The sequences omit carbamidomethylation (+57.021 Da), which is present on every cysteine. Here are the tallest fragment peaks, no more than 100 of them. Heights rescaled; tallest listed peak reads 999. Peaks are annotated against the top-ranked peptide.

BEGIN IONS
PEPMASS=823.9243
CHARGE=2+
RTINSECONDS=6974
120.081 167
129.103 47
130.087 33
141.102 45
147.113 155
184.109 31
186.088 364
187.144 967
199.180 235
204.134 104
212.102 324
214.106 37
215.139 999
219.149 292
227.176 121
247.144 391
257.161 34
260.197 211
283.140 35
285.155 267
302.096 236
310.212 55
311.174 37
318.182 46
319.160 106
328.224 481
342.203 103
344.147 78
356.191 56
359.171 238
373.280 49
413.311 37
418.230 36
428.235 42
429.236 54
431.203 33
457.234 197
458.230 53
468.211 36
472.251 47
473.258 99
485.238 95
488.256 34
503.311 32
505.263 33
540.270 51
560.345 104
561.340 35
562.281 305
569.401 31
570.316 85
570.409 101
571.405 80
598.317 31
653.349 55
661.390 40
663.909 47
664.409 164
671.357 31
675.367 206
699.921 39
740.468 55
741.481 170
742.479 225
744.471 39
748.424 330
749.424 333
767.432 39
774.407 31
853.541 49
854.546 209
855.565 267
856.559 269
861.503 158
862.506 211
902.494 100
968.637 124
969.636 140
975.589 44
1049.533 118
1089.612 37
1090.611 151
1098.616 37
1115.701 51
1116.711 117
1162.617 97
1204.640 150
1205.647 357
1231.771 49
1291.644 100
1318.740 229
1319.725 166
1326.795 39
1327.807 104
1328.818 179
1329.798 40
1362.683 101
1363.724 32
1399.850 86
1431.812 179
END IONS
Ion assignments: 147.113 [y1], 204.134 [y2], 319.160 [y3], 418.230 [y4], 505.263 [y5], 562.281 [y6], 675.367 [y7], 902.494 [y9], 1049.533 [y10], 1162.617 [y11], 1291.644 [y12], 1362.683 [y13], 186.088 [b2], 285.155 [b3], 356.191 [b4], 485.238 [b5], 598.317 [b6], 129.103 [y1-H2O], 130.087 [y1-NH3], 1098.616 [y11-CH4SO], 468.211 [b5-NH3], 257.161 [a3]
Possible sequences: {"ANVAEIM(ox)NIIGSVDGK": "99%"}
Theoretical neutral mass: 1645.8345 Da | Precursor error: -0.3 ppm | Order not shown by the fragments: A1-N2, N8-I9

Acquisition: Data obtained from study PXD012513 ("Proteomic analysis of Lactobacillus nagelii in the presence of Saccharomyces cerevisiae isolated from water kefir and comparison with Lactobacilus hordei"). Recorded for this sample: organism: Liquorilactobacillus hordei; strain: TMW 1.1822; material: whole culture cells; treatment: none (single culture); time: 10 hour; medium: water kefir medium. Peptides were generated by digestion with trypsin. How were the spectra acquired? On Q Exactive HF, using HCD.